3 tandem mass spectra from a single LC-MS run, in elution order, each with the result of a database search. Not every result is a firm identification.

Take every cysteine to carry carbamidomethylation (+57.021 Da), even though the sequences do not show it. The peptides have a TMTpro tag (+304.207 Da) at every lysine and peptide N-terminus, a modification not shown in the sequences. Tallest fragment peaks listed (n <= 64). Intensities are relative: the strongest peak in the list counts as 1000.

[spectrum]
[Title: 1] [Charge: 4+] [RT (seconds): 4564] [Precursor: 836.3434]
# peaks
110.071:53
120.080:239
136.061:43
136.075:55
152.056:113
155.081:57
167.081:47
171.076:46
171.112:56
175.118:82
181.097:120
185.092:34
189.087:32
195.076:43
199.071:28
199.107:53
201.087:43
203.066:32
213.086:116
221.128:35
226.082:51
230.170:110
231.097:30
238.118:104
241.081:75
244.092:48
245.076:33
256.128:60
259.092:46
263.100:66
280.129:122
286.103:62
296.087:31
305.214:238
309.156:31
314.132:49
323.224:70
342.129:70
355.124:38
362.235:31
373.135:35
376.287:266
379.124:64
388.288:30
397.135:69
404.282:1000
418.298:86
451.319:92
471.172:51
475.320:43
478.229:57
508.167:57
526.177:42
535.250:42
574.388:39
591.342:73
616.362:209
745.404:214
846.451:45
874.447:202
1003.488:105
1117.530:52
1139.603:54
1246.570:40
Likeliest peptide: VPDEEENEESDTETSTSDS(+79.97)AAEAGPTFN [0.20]; VPDEEENEESDTETSTS(+79.97)DSAAEAGPTFN [0.15]; VPDEEENEESDTETS(+79.97)TSDSAAEAGPTFN [0.15]; VPDEEENEES(+79.97)DTETSTSDSAAEAGPTFN [0.15]; another sequence or form [0.35]
The peaks do not settle the modification site.
Assigned peaks under the best match: 120.080 F immonium, 155.081 internal GP, 171.076 internal TS-H2O, 171.112 internal PT-CO, 181.097 internal PT-H2O, 185.092 internal PD-CO, 189.087 internal TS, 199.107 internal PT, 201.087 internal AE, 203.066 internal SD, 213.086 internal PD, 226.082 internal EN-H2O, 231.097 internal TE, 238.118 internal GPT-H2O, 241.081 internal EE-H2O, 244.092 internal EN, 245.076 internal DE, 256.128 internal GPT, 259.092 internal EE, 263.100 y2-NH3, 280.129 y2, 305.214 whole tag, 342.129 internal PDE, 355.124 internal EEN-H2O, 373.135 internal EEN, 376.287 a1, 404.282 b1, 471.172 internal PDEE, 478.229 y4, 535.250 y5, 616.362 b3, 745.404 b4, 846.451 a5, 874.447 b5, 1003.488 b6, 1117.530 b7, 1246.570 b8

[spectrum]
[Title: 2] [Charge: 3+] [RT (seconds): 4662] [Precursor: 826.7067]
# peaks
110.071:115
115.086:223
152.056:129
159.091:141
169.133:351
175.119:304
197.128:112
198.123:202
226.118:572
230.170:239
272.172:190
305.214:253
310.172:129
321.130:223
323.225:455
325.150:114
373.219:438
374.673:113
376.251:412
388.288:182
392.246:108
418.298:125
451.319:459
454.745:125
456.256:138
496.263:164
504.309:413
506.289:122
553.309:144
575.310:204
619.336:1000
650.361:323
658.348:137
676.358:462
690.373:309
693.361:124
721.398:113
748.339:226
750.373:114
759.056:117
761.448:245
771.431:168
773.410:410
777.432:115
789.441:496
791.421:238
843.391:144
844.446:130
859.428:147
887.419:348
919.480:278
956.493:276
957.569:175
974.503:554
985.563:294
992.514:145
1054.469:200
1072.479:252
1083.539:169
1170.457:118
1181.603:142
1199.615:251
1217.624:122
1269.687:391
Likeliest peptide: SNS(+79.97)TLPVPQPSS(+79.97)APPT(+79.97)PTR [0.45]; SNS(+79.97)TLPVPQPS(+79.97)SAPPT(+79.97)PTR [0.30]; SNST(+79.97)LPVPQPSS(+79.97)APPT(+79.97)PTR [0.10]; SNST(+79.97)LPVPQPS(+79.97)SAPPT(+79.97)PTR [0.10]
The peaks do not settle the modification site.
Assigned peaks under the best match: 175.119 y1, 305.214 whole tag, 373.219 y3, 374.673 y6++, 392.246 b1, 456.256 y4-H3PO4, 506.289 b2, 553.309 y5-H3PO4, 575.310 b3-H3PO4, 650.361 y6-H3PO4, 676.358 b4-H3PO4, 721.398 y7-H3PO4, 748.339 y6, 789.441 b5-H3PO4, 859.428 a5, 887.419 b5, 985.563 b7-H3PO4, 1072.479 y10-H3PO4, 1083.539 b7, 1170.457 y10

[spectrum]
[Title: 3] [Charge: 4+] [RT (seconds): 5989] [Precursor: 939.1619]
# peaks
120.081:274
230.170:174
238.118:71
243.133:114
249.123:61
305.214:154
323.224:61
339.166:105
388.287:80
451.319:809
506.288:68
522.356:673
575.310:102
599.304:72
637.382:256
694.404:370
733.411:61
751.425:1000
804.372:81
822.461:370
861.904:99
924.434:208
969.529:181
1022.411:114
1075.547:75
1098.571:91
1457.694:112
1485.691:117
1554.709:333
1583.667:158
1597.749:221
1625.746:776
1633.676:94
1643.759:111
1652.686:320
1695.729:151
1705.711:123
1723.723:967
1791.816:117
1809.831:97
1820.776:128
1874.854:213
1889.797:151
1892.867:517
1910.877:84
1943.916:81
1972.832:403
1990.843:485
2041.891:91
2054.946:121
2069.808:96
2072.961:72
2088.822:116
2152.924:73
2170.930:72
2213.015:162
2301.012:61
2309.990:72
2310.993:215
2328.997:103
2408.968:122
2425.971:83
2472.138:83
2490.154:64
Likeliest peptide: SNS(+79.97)FSDEREFS(+79.97)APST(+79.97)PTGTLEFAGGDAK [0.35]; SNS(+79.97)FSDEREFS(+79.97)APS(+79.97)TPTGTLEFAGGDAK [0.20]; SNS(+79.97)FSDEREFSAPS(+79.97)T(+79.97)PTGTLEFAGGDAK [0.10]; SNSFS(+79.97)DEREFS(+79.97)APST(+79.97)PTGTLEFAGGDAK [0.05]; another sequence or form [0.30]
The peaks do not settle the modification site.
Assigned peaks under the best match: 120.081 F immonium, 243.133 internal LE, 305.214 whole tag, 451.319 y1, 506.288 b2, 522.356 y2, 575.310 b3-H3PO4, 599.304 internal PTGTLE, 637.382 y3, 694.404 y4, 733.411 y5-H2O, 751.425 y5, 822.461 y6, 924.434 b6-H3PO4, 969.529 y7, 1022.411 b6, 1098.571 y8, 1485.691 b10-H3PO4, 1583.667 b10, 1652.686 b11-H3PO4, 1723.723 b12-H3PO4, 1820.776 b13-H3PO4, 2088.822 b15-H3PO4, 2301.012 y19-NH3

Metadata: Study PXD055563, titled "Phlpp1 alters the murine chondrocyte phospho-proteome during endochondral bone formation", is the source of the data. Sample: Mus musculus. Sample conditions: material: chondrocytes; extract: phosphopeptide enriched (Fe-NTA); fraction: 08. The digesting enzyme was trypsin. Source instrument: Orbitrap Fusion Lumos.